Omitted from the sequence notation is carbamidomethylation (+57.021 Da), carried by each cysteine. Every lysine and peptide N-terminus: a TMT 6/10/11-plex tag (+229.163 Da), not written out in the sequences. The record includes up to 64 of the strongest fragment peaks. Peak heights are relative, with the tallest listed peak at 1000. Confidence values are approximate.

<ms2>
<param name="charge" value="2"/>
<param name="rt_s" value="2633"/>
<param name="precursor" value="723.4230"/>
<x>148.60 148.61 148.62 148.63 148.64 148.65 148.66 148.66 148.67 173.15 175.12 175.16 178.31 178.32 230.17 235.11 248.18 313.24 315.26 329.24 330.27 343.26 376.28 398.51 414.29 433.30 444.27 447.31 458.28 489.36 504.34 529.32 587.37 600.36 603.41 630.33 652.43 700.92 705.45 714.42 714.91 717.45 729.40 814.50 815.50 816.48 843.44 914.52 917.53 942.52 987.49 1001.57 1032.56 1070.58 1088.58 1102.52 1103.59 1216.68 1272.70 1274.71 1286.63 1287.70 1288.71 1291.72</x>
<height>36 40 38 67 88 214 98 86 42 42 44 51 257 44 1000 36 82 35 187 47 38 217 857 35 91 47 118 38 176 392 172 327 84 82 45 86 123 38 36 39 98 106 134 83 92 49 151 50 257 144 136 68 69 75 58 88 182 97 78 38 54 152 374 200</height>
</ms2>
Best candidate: LADAENVQK
Match confidence: 0.99
Modifications: only the fixed ones
Formula: C57[13C]8H110N14[15N]2O20
Calculated mass: 1444.8291 Da
Precursor mass error: +1.6 ppm
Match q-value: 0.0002
Measured neutral mass: 1444.831 Da
Fragment annotation:
ion	m/z
whole tag	230.17
a(1)	315.26
b(1)	343.26
y(1)	376.28
b(2)	414.29
y(2)	504.34
b(3)	529.32
b(4)	600.36
y(3)	603.41
parent-H2O²⁺	714.42
parent-NH3²⁺	714.91
y(4)	717.45
b(5)	729.40
b(6)	843.44
a(7)	914.52
y(6)	917.53
b(7)	942.52
y(7)	1032.56
b(8)	1070.58
y(8)	1103.59

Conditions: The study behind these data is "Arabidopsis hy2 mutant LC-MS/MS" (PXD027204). The sample was obtained from Arabidopsis thaliana. The study asks how the phytochromobilin synthase gene HY2 takes part in the salt stress response of Arabidopsis. Seedlings of wild type (Col-4) and the hy2 mutant were treated with 200 mM NaCl or water (mock) for 5 h. Proteins were compared by TMT6-labelled quantitative proteomics with peptide pre-fractionation. Sample details: strain: Col-4; material: seedlings; genotype: wild type; medium: half-strength Murashige and Skoog, 1% sucrose, agar; fraction: 5. Protein digestion was performed with trypsin. Instrument = Orbitrap Fusion Lumos; fragmentation = HCD.